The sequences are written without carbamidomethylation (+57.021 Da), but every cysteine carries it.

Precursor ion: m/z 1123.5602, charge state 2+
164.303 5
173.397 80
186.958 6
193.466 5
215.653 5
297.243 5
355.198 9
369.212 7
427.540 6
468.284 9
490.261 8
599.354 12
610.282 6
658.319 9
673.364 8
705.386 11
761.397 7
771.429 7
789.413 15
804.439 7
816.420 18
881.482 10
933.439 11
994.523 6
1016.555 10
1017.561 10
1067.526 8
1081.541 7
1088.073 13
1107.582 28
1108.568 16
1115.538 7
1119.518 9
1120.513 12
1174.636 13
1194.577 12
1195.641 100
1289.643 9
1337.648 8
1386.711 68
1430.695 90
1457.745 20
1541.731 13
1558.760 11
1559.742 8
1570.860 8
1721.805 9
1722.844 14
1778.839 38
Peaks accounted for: [(673.364, "y6"), (933.439, "y8"), (1119.518, "y10"), (1430.695, "y13"), (1558.760, "y14"), (1721.805, "y15"), (1778.839, "y16"), (369.212, "b4"), (468.284, "b5"), (816.420, "b8"), (658.319, "y12-H2O^2+"), (1541.731, "y14-NH3"), (355.198, "internal PSAV"), (1120.513, "y10 isotope")]
Likeliest peptide: LPSAVGYQPTLADEMGALQER (90%)
Calculated mass: 2245.1049 Da; Precursor mass error: +0.4 ppm; Intensity explained: 31%; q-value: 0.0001; From protein: ATP synthase subunit beta (atpD1, A0A0D8FYN2); Neutral mass: 2245.106 Da

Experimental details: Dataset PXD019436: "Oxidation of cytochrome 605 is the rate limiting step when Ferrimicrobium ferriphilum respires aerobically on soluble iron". Sample source (organism): Ferrimicrobium acidiphilum DSM 19497. Conditions of this sample: run type: fraction series; strain: DSM 19497; material: cells; fraction: basic reverse phase fraction 09. Digestion protease: trypsin. Mass spectrometer Orbitrap Fusion, fragmentation HCD.